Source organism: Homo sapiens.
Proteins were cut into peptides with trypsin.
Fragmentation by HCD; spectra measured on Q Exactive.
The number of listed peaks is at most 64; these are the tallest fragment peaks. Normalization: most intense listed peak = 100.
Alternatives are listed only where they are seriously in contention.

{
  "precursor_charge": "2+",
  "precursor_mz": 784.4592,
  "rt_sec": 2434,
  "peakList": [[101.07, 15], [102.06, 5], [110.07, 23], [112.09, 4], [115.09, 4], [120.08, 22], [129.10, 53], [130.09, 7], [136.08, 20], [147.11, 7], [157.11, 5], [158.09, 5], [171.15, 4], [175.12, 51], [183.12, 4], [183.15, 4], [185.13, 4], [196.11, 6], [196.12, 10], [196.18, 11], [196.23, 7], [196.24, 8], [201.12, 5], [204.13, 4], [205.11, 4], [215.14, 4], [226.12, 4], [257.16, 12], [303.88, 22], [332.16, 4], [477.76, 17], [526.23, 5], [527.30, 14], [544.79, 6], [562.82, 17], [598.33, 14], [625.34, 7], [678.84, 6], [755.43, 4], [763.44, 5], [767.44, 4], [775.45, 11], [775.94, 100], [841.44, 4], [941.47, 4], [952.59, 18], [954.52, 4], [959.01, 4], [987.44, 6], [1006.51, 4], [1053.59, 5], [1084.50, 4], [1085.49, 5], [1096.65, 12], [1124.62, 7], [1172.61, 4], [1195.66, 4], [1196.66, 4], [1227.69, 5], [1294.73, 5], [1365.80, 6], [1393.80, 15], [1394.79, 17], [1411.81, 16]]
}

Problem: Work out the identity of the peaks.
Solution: {"y1 +R": 175.12, "y9": 952.59, "y11 +GS": 1096.65, "y12 +M": 1227.69, "y14 +AL": 1411.81, "b8": 841.44, "b9 +L": 954.52, "b9²⁺": 477.76, "b10 +V": 1053.59, "b10²⁺": 527.30, "b11 +A": 1124.62, "b11²⁺": 562.82, "b12 +A": 1195.66, "b12²⁺": 598.33, "b13 +V": 1294.73, "b14 +V": 1393.80, "y1-H2O": 157.11, "y1-NH3": 158.09, "y2-NH3": 257.16, "y14-NH3": 1394.79, "a14": 1365.80, "p-H2O²⁺": 775.45, "p-NH3²⁺": 775.94, "int AL": 185.13, "int PQ": 226.12, "immonium Q": 101.07, "immonium R-NH3": 112.09, "b12 13C": 1196.66}

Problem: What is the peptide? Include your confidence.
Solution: RALMGSPQLVAAVVR 99%

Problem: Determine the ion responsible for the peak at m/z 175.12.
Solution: At m/z 175.12: y1, corresponding to the last residue (R), charge 1+.

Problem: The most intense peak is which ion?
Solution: The annotation at m/z 775.94 is p-NH3²⁺, which stands for the whole peptide after loss of ammonia.

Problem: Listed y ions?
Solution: y1, y9, y11, y12 and y14.

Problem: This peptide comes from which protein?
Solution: Junction plakoglobin (JUP, P14923), residues 177 to 191.